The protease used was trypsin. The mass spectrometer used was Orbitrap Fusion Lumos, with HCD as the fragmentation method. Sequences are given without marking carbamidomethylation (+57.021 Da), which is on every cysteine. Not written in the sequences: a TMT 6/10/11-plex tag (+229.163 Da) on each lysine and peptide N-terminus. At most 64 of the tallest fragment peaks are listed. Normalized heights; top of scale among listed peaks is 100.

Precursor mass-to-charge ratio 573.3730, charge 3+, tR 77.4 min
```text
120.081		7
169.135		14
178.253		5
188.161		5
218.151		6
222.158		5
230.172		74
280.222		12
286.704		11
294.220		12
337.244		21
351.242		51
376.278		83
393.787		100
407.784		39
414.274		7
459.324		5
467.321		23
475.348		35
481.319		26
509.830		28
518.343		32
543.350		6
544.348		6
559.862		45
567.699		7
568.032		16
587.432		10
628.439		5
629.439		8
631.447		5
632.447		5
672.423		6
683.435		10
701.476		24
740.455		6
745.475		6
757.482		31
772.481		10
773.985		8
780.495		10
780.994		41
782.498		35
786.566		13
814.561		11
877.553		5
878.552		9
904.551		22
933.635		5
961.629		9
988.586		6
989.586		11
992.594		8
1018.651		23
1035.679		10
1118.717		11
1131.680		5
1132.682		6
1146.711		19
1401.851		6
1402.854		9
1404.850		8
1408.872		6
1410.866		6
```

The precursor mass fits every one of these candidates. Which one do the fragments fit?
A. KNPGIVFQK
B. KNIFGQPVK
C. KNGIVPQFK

Chosen: B (KNIFGQPVK).

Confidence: firm
Labelled peaks: imm. F (120.081), whole tag (230.172), y3++ (286.704), b1++ (294.220), b2++ (351.242), y1 (376.278), b3++ (407.784), y2 (475.348), b4++ (481.319), b5++ (509.830), parent-NH3+++ (567.699), b1 (587.432), y4-NH3 (683.435), b2 (701.476), y5-NH3 (740.455), y5 (757.482), a3 (786.566), b3 (814.561), y6 (904.551), a4 (933.635), b4 (961.629), b5 (1018.651), a6 (1118.717), y8 (1131.680), y8 isotope (1132.682), b6 (1146.711)